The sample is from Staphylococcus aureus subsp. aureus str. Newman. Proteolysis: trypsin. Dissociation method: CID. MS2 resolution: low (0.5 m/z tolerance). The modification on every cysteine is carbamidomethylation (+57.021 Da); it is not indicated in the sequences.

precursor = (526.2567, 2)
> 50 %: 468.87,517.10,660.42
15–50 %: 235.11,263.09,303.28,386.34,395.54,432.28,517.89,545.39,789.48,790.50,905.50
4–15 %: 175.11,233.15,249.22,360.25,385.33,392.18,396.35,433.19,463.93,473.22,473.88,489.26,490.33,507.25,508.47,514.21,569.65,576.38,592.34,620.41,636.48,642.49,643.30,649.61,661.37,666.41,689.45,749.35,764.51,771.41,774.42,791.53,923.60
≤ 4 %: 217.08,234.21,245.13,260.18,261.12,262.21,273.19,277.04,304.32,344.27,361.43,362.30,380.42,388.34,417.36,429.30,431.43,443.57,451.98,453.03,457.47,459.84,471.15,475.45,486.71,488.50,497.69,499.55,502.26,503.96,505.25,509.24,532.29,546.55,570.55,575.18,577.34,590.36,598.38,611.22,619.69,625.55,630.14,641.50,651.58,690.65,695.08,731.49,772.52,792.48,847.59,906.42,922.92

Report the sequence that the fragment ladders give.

The precursor's neutral mass is 1050.499 Da, given m/z 526.2567 and charge 2+.

y series | from C-terminus | start H2O + H+ (19.018):
y2 303.28: +284.26 = a gap (could be F + H, or H + M(+15.99), or K/Q + R, in either order)
y3 432.28: +129.00 = E
y4 545.39: +113.11 = L/I
y5 660.42: +115.03 = D
y6 789.48: +129.06 = E
Remaining mass between the last y ion and MH+: 262.03 = a gap (could be D + F, or D + M(+15.99), or M + M, or V + Y, in either order)

b-ion series, N-terminus onward, starting at 1.007 (a proton):
b2 263.09: +262.08 = a gap (could be D + F, or D + M(+15.99), or M + M, or V + Y, in either order)
b3 392.18: +129.09 = E
b4 507.25: +115.07 = D
b6 749.35: +242.10 = a gap (could be E + L/I, or K/Q + N, in either order)
b7 905.50: +156.15 = R
Gap between the last b ion and the whole peptide (MH+, less water): 128.00 = K/Q

Putting the steps together: <gap 262.08>EDLER(K/Q). This is not a full sequence. L stands for leucine or isoleucine, which have the same mass.

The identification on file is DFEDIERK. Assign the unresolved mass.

- DF: calculated 262.095, observed 262.08
The peptide's calculated mass is 1050.498 Da.

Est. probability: 0.99
Peak labels:
303.28	y_2 +RK
432.28	y_3 +E
545.39	y_4 +I
660.42	y_5 +D
789.48	y_6 +E
395.54	y_6 2+
468.87	y_7 2+ +F
263.09	b_2 +DF
392.18	b_3 +E
507.25	b_4 +D
749.35	b_6 +IE
905.50	b_7 +R
771.41	y_6-H2O
386.34	y_6-H2O 2+
245.13	b_2-H2O
489.26	b_4-H2O
235.11	a_2
517.10	precursor-H2O 2+
433.19	y_3 isotope
546.55	y_4 isotope
661.37	y_5 isotope
906.42	b_7 isotope